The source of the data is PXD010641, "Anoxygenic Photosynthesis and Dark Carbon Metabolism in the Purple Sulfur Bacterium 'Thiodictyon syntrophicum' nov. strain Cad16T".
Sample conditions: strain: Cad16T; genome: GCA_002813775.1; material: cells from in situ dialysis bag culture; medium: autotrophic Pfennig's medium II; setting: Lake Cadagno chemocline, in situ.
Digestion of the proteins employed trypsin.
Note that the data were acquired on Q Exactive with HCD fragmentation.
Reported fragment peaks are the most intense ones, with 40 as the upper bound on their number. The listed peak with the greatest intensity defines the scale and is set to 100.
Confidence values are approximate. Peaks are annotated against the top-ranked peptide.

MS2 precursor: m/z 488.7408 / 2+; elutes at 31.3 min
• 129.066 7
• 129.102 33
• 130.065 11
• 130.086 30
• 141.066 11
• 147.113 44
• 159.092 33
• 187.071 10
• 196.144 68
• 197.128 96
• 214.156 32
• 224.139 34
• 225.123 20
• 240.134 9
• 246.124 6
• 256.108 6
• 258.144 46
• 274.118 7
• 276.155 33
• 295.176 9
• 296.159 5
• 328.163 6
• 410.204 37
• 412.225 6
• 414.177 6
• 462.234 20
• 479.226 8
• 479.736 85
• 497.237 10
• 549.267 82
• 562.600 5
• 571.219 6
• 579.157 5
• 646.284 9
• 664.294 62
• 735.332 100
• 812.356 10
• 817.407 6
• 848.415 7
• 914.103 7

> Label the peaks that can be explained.
129.102 → y(1)-H2O
130.086 → y(1)-NH3
147.113 → y(1)
159.092 → imm W
187.071 → internal-AD
214.156 → a(2)
224.139 → b(2)-H2O
225.123 → b(2)-NH3
246.124 → internal-SW-CO
256.108 → internal-SW-H2O
258.144 → y(2)-H2O
274.118 → internal-SW
276.155 → y(2)
295.176 → b(3)-H2O
296.159 → b(3)-NH3
410.204 → b(4)-H2O
462.234 → y(3)
479.736 → parent-H2O++
497.237 → b(5)-H2O
549.267 → y(4)
646.284 → y(5)-H2O
664.294 → y(5)
735.332 → y(6)
812.356 → b(7)-H2O
848.415 → y(7)

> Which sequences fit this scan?
QLADSWEK [confident, 99%]